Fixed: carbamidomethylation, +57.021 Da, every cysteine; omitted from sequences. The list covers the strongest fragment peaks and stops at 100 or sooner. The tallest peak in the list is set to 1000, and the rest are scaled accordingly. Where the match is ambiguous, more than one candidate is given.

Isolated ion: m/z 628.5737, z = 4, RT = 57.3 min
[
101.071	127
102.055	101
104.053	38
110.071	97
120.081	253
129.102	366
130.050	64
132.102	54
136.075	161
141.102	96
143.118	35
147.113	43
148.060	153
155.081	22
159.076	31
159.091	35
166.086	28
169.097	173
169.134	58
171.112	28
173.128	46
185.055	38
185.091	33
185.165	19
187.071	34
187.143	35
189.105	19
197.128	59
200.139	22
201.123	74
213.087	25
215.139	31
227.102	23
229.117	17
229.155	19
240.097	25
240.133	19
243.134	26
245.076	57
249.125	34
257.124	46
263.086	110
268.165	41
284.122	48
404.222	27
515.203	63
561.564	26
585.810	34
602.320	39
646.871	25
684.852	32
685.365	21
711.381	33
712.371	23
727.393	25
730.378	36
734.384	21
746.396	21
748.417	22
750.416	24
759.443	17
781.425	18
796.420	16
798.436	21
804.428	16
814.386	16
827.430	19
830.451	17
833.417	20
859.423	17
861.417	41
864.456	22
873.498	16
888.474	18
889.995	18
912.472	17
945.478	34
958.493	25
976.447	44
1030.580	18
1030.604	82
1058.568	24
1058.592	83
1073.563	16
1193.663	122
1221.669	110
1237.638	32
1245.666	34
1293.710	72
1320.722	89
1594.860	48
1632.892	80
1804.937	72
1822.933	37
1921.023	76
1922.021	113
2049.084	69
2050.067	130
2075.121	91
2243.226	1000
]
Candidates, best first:
1. DIRKFLDGIYVSEKGTVQQADE (prob. 0.90)
Molecular formula: C110H175N29O38; Calculated monoisotopic mass: 2510.2653 Da; Explained intensity: 32%; Backbone bonds with an ion: 9 of 21; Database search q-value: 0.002; Stretches of unproven order: D1-I2, R3-I9, S12-T16, Q19-A20
Peak identities:
101.071: immonium Q
102.055: immonium E
120.081: immonium F
130.050: y1-18
136.075: immonium Y
148.060: y1
201.123: a2
229.117: b2
245.076: y2-18
263.086: y2
602.320: b10-18^2
1030.604: a9
1058.592: b9
1193.663: a10
1221.669: b10
1320.722: b11
1804.937: b16-18
1822.933: b16
1922.021: b17
2050.067: b18

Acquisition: The biological source of the sample is Mus musculus. The peptides were analyzed without enzymatic digestion. Recorded on Q Exactive.